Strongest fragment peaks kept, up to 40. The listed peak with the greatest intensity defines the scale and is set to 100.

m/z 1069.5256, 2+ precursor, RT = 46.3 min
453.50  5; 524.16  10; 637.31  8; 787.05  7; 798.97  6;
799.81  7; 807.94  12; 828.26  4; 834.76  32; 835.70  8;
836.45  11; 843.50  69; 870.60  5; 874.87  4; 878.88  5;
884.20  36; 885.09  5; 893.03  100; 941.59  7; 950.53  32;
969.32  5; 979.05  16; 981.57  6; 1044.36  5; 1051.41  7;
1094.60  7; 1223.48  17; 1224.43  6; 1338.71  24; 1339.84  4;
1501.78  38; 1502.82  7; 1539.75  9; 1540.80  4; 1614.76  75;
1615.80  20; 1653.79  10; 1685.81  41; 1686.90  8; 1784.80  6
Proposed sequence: NSGLINPERIEDYLAVDGY, 0.99
Modified residues: none | Precursor error: +1.8 ppm | Bond coverage: 13 of 18 | Measured neutral mass: 2137.037 Da | Termini: one end was not made by the enzyme | Order not shown by the fragments: N1-L4, P7-R9
Fragment annotation:
453.50  5 "?"; 524.16  10 "y5"; 637.31  8 "y6"; 787.05  7 "?"; 798.97  6 "?";
799.81  7 "?"; 807.94  12 "b14 2+"; 828.26  4 "?"; 834.76  32 "?"; 835.70  8 "?";
836.45  11 "?"; 843.50  69 "b15 2+"; 870.60  5 "?"; 874.87  4 "y15-H2O 2+"; 878.88  5 "?";
884.20  36 "y15 2+"; 885.09  5 "?"; 893.03  100 "b16 2+"; 941.59  7 "?"; 950.53  32 "b17 2+";
969.32  5 "?"; 979.05  16 "b18 2+"; 981.57  6 "b9"; 1044.36  5 "y9"; 1051.41  7 "?";
1094.60  7 "b10"; 1223.48  17 "b11"; 1224.43  6 "b11 isotope"; 1338.71  24 "b12"; 1339.84  4 "b12 isotope";
1501.78  38 "b13"; 1502.82  7 "b13 isotope"; 1539.75  9 "y13"; 1540.80  4 "y13 isotope"; 1614.76  75 "b14";
1615.80  20 "b14 isotope"; 1653.79  10 "y14"; 1685.81  41 "b15"; 1686.90  8 "b15 isotope"; 1784.80  6 "b16"

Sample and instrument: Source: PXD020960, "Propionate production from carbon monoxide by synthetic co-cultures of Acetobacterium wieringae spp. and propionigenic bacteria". Species in the dataset: Acetobacterium wieringae and Anaerotignum neopropionicum DSM 3847. The study asks how a synthetic co-culture of the carboxydotrophic acetogen Acetobacterium wieringae strain JM and the propionigenic Anaerotignum neopropionicum converts carbon monoxide into propionate. Co-cultures grown on CO with acetate were sampled for proteomics at the acetogenic phase (day 4) and at later propionigenic phases (days 11 and 15); gel lanes were cut into slices and measured separately. Sample conditions: strain: Acetobacterium wieringae strain JM + Anaerotignum neopropionicum DSM 3847; material: cell pellet; treatment: carbon monoxide with 20 mM acetate; medium: basal medium with 1 mM formate, 0.1 g/L yeast extract, 20 mM acetate, CO/N2/CO2 (50:30:20) headspace; time: day 4; extract: SDS lysate, in-gel trypsin digest; fraction: gel slice 2. Digestion enzyme: trypsin. Instrument: LTQ Orbitrap; fragmentation: CID. Fragment tolerance: 0.5 m/z.